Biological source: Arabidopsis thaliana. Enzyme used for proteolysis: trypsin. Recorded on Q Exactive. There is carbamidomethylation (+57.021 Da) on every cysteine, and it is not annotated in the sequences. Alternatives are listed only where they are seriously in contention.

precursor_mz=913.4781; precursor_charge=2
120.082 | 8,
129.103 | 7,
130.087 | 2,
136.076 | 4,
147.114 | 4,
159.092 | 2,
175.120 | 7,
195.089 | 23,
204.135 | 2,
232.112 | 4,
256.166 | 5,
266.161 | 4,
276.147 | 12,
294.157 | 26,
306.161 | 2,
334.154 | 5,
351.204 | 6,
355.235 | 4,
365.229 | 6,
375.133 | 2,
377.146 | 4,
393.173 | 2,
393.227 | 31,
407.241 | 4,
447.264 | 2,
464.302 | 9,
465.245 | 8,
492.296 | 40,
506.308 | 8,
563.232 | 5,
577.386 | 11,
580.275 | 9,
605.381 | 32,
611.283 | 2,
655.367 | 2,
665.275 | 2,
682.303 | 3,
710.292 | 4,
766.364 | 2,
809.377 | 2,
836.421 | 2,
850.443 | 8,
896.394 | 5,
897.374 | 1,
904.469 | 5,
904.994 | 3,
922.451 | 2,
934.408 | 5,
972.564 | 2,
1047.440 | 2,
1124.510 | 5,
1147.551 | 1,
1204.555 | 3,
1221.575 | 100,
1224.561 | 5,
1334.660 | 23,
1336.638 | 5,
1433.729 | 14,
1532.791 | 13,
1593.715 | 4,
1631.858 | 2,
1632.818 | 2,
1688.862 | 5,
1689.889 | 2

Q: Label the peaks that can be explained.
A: [(175.120, "y1"), (1221.575, "y12"), (1334.660, "y13"), (1433.729, "y14"), (1532.791, "y15"), (1631.858, "y16"), (195.089, "b2"), (294.157, "b3"), (393.227, "b4"), (492.296, "b5"), (605.381, "b6"), (1204.555, "y12-NH3"), (276.147, "b3-H2O"), (266.161, "a3"), (365.229, "a4"), (464.302, "a5"), (577.386, "a6"), (904.469, "prec-H2O(2+)"), (256.166, "internal GVV"), (355.235, "internal GVVV"), (136.076, "imm(Y)")]

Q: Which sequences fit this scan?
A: HGVVVIPGCASGSPGYLR
Confidence in the match: near certain
Close rivals: n/a

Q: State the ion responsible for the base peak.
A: The annotation at m/z 1221.575 is y12, which stands for the last 12 residues (PGCASGSPGYLR), charge 1+.

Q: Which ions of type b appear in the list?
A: b2, b3, b4, b5 and b6.